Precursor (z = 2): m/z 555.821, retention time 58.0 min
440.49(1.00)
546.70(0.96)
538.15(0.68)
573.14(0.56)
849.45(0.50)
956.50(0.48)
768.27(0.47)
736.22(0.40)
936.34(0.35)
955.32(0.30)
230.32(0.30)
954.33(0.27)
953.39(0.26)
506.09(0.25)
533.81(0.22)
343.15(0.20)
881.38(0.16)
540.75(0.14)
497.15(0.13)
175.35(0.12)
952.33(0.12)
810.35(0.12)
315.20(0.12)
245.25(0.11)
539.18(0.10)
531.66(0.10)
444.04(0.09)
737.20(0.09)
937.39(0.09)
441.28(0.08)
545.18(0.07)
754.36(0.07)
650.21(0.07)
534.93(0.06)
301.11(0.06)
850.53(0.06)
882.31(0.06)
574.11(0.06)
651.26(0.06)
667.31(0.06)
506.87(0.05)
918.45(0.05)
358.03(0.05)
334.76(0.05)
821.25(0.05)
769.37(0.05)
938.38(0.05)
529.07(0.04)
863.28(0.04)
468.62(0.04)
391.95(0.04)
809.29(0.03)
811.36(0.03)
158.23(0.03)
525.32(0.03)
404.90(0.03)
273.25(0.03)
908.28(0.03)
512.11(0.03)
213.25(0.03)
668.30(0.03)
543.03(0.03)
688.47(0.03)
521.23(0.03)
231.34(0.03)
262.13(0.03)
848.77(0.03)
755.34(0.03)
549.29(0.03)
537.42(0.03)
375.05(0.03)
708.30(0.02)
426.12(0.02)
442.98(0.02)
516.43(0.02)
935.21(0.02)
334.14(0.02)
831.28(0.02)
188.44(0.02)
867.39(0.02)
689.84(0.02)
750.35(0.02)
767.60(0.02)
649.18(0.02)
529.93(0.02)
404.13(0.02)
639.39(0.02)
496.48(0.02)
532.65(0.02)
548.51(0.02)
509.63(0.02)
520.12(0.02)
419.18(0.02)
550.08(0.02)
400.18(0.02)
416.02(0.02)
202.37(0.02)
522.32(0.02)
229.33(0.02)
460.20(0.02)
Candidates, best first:
#1 [TMT6plex]-LTEYLSR, probability 0.99
Elemental formula: C47[13C]4H84N11[15N]O15; Monoisotopic mass: 1109.6284 Da; Explained intensity: 47%; Bonds covered: 6 of 6; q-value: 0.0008; Neutral mass: 1109.627 Da; Termini: one end was not made by the enzyme; Residues whose order the peaks leave open: none
Interpreted peaks: y2 262.13 | a1 315.20 | b1 343.15 | y3 375.05 | b2-18 426.12 | b2 444.04 | y4 538.15 | y4 isotope 539.18 | a3 545.18 | parent-18(2+) 546.70 | b3 573.14 | b3 isotope 574.11 | y5-18 649.18 | y5-17 650.21 | y5 667.31 | y5 isotope 668.30 | b4 736.22 | b4 isotope 737.20 | y6-18 750.35 | y6 768.27 | y6 isotope 769.37 | b5-18 831.28 | b5 849.45 | b5 isotope 850.53 | b6-18 918.45 | b6 936.34 | b6 isotope 937.39

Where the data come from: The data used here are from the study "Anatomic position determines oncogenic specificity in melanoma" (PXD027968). The sample was sourced from Homo sapiens. Recorded for this sample: strain: WM3918; material: melanoma cells; genotype: CRKL overexpression; extract: anti-V5 immunoprecipitation; multiplexed groups: V5-tagged CRKL bait (6 replicates) and untagged CRKL control (5 replicates). The proteins had been digested by trypsin. MS instrument: Orbitrap Fusion Lumos | fragmentation: CID. Low-resolution MS/MS; allow 0.5 m/z on fragment masses.